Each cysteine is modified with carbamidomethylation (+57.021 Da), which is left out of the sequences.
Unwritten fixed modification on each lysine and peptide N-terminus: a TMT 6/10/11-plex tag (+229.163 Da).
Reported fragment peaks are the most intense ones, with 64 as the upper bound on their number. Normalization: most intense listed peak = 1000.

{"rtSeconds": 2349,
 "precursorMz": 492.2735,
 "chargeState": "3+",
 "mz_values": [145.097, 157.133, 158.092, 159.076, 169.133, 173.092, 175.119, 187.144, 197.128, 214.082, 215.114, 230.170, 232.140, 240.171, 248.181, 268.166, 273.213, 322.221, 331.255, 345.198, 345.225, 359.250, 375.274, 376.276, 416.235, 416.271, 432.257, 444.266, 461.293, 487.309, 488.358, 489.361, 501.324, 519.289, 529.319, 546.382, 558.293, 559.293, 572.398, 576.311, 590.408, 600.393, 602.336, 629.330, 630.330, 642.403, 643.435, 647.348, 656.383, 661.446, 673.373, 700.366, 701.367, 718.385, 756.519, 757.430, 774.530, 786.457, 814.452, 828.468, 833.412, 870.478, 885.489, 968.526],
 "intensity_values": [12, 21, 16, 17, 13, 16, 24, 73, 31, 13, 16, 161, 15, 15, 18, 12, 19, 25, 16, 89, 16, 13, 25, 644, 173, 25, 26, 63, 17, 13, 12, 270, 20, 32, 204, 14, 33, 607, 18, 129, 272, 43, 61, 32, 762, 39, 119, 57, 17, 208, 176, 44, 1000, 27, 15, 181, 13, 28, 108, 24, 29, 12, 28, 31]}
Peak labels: [(175.119, "y1"), (232.140, "y2"), (345.225, "y3"), (432.257, "y4"), (519.289, "y5"), (576.311, "y6"), (647.348, "y7"), (718.385, "y8"), (833.412, "y9"), (416.235, "b2"), (529.319, "b3"), (642.403, "b4"), (757.430, "b5"), (828.468, "b6"), (158.092, "y1-NH3"), (215.114, "y2-NH3"), (273.213, "a1"), (501.324, "a3"), (230.170, "whole tag")]
Assignment: ADLIDAAGSSLGR
Certainty: confident
Theoretical neutral mass: 1473.7990 Da
Error: -0.2 ppm
Cleavages seen: 11 of 12
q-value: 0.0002
Protein match: HECT domain E3 ubiquitin protein ligase 4 (Hectd4, A0A8I5ZZM0)

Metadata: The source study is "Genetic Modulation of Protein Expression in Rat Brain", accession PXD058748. The sample comes from Rattus norvegicus. enzyme=trypsin. Fragmentation: HCD; instrument: Orbitrap Fusion.